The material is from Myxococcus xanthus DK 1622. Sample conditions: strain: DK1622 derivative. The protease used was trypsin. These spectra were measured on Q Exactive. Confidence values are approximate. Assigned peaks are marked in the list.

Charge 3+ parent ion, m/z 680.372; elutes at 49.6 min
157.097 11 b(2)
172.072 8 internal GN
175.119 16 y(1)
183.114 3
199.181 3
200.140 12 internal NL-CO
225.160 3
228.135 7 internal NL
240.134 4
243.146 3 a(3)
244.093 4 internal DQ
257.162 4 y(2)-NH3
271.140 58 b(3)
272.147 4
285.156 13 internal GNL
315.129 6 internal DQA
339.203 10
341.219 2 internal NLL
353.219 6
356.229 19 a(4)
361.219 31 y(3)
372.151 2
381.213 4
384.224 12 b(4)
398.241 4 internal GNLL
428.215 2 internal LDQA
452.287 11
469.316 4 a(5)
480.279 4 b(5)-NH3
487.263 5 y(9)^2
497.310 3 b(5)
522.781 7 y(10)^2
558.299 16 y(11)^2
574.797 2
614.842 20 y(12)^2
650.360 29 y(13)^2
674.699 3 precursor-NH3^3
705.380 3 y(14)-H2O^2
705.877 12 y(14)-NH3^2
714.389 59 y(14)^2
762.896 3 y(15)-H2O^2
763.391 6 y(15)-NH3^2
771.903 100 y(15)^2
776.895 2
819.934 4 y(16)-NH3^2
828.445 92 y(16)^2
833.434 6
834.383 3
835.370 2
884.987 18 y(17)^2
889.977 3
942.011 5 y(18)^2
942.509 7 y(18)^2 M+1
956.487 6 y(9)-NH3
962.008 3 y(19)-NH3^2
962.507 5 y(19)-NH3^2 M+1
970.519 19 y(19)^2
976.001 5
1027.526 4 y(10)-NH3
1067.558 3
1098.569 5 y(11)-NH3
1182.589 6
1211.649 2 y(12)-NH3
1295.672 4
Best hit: VGNLLDQALAAGANRVDSVR (confidence 0.99)
Mods: none
Formula: C85H147N29O29
Explained intensity: 89%
Backbone bonds with an ion: 13 of 19
Residues whose order the peaks leave open: G12-D17, S18-V19